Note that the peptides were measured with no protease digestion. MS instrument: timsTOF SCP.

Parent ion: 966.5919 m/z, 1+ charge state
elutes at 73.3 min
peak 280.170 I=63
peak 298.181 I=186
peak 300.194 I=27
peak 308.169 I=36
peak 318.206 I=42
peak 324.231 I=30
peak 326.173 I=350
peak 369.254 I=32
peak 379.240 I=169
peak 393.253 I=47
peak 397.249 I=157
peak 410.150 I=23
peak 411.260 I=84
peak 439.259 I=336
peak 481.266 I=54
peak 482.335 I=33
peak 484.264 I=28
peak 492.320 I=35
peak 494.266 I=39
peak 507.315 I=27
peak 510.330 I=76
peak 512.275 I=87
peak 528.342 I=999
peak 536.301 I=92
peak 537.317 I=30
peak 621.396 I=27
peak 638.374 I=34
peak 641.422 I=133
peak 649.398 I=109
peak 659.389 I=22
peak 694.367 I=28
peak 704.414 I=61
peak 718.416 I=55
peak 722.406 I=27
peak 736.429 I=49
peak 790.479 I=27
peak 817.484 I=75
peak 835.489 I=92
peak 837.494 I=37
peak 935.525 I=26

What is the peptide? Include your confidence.
DPLLPLSVL (0.99)

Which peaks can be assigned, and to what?
528.342 -> y5; 326.173 -> b3; 439.259 -> b4; 298.181 -> a3; 397.249 -> PLSV internal; 641.422 -> y6; 649.398 -> b6; 536.301 -> b5; 835.489 -> b8; 411.260 -> a4; 510.330 -> y5-H2O; 817.484 -> b8-H2O; 718.416 -> b7-H2O; 736.429 -> b7; 318.206 -> y3; 324.231 -> PLL internal; 300.194 -> y3-H2O; 621.396 -> a6

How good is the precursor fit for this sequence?
Compared with the calculated m/z (966.5870), the error amounts to +5.1 ppm.

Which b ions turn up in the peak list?
b3, b4, b5, b6, b7 and b8.

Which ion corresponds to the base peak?
The ion at m/z 528.342 is y5, corresponding to the last 5 residues (PLSVL), charge 1+.